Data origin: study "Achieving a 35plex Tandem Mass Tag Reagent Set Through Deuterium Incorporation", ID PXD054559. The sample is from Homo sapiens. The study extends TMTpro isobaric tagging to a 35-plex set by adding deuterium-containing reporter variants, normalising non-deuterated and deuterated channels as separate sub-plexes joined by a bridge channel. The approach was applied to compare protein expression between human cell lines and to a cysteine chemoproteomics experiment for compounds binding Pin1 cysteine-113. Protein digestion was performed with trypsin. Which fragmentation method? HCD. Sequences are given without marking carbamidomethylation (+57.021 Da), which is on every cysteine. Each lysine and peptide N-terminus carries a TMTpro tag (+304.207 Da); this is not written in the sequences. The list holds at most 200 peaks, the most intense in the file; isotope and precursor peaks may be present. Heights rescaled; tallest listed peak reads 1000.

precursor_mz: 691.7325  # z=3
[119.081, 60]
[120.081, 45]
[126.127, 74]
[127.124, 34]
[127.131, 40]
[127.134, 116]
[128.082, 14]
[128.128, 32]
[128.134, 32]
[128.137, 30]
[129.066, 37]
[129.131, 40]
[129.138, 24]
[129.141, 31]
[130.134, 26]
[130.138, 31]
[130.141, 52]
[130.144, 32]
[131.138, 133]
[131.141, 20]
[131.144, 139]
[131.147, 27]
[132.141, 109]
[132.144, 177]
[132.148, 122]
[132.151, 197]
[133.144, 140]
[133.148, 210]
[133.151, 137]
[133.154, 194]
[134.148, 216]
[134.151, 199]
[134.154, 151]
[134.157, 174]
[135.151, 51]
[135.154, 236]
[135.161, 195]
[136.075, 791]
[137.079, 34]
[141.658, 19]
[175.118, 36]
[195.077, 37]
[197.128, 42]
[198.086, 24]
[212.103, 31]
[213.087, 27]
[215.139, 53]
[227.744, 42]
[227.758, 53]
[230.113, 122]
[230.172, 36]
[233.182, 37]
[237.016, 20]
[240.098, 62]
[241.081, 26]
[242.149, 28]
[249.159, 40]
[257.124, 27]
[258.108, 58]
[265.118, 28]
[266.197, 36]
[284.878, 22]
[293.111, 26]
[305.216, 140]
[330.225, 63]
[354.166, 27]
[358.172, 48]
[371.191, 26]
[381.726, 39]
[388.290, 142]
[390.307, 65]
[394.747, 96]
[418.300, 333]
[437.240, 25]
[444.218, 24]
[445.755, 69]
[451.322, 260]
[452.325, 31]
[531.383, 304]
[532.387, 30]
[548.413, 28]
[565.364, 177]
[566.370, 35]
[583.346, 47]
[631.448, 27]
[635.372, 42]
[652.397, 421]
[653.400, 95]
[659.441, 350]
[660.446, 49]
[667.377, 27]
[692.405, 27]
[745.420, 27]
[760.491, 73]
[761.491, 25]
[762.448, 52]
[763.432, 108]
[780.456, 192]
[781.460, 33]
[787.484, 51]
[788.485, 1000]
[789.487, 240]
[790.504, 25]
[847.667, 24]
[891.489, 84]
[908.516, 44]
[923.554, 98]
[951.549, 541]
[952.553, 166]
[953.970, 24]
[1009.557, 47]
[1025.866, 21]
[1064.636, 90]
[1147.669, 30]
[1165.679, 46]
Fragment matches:
451.32 y1
565.36 y2
652.40 y3
780.46 y4
908.52 y5
1009.56 y6
418.30 b1
531.38 b2
659.44 b3
788.49 b4
951.55 b5
1064.64 b6
1165.68 b7
635.37 y3-NH3
762.45 y4-H2O
763.43 y4-NH3
381.73 y4-H2O 2+
891.49 y5-NH3
445.76 y5-H2O 2+
1147.67 b7-H2O
390.31 a1
631.45 a3
760.49 a4
923.55 a5
197.13 int. IT-H2O
212.10 int. TQ-H2O
215.14 int. IT
230.11 int. TQ
240.10 int. QE-H2O
242.15 int. LQ
257.12 int. QQ
258.11 int. QE
265.12 int. EY-CO
293.11 int. EY
358.17 int. TQQ
371.19 int. LQE
136.08 immonium Y
305.22 tag ion
126.13 reporter ion
127.12 reporter ion
127.13 reporter ion
127.13 reporter ion
128.13 reporter ion
128.13 reporter ion
128.14 reporter ion
129.13 reporter ion
129.14 reporter ion
129.14 reporter ion
130.13 reporter ion
130.14 reporter ion
130.14 reporter ion
130.14 reporter ion
131.14 reporter ion
131.14 reporter ion
131.14 reporter ion
131.15 reporter ion
132.14 reporter ion
132.14 reporter ion
132.15 reporter ion
132.15 reporter ion
133.14 reporter ion
133.15 reporter ion
133.15 reporter ion
133.15 reporter ion
134.15 reporter ion
134.15 reporter ion
134.15 reporter ion
134.16 reporter ion
135.15 reporter ion
135.15 reporter ion
135.16 reporter ion
137.08 immonium Y M+1
452.33 y1 M+1
532.39 b2 M+1
566.37 y2 M+1
653.40 y3 M+1
660.45 b3 M+1
761.49 a4 M+1
781.46 y4 M+1
789.49 b4 M+1
952.55 b5 M+1
First choice: ILQEYITQQSNK
Conf.: 0.99
Chemical formula: C80[13C]14H155N19[15N]4O28
Theoretical neutral mass: 2072.1763 Da
Precursor mass error: -0.3 ppm
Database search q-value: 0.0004
Protein: AP-1 complex subunit mu-2 (AP1M2, Q9Y6Q5)
Location: 130-141
Order not fixed by the main ion series: none